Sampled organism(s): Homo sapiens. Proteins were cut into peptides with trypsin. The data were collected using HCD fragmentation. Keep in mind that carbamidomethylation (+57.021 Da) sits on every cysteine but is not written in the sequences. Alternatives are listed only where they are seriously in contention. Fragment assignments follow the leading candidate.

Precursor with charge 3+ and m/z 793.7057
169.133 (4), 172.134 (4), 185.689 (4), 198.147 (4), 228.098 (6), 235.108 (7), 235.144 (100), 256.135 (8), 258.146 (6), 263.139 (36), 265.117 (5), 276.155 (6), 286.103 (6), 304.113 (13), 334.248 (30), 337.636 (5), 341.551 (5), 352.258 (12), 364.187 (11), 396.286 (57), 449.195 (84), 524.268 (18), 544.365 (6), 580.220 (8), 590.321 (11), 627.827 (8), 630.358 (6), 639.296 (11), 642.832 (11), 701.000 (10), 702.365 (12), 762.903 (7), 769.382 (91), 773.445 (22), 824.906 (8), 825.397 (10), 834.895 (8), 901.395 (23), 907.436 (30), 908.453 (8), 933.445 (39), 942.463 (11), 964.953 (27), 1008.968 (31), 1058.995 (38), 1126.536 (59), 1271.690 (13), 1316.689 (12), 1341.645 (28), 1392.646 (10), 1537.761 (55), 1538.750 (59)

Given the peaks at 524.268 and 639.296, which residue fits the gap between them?
Gap: 115.028 | Match: aspartate (D) | Residue mass: 115.027

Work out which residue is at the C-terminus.
Residue: lysine (K).

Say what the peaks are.
y2 +EK: 276.155
y4 +TF: 524.268
y5 +D: 639.296
y7 +FD: 901.395
y9 +PK: 1126.536
y11 +TN: 1341.645
y13 +PV: 1537.761
y13++: 769.382
y15++ +FE: 907.436
y16++ +D: 964.953
y18++ +TS: 1058.995
b2 +VY: 263.139
b3 +T: 364.187
y2-H2O: 258.146
y14-H2O++: 824.906
y14-NH3++: 825.397
a2: 235.144
int(YT): 265.117
int(TSD-H2O): 286.103
int(TSD): 304.113

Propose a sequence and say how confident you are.
- VYTSDFEPVTNPKFDDTFEK [confident]

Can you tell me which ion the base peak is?
The m/z 235.144 peak is a2, meaning the first 2 residues (VY), charge 1+, minus CO.

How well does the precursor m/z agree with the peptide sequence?
By calculation the m/z is 793.7058, which means an error of -0.1 ppm.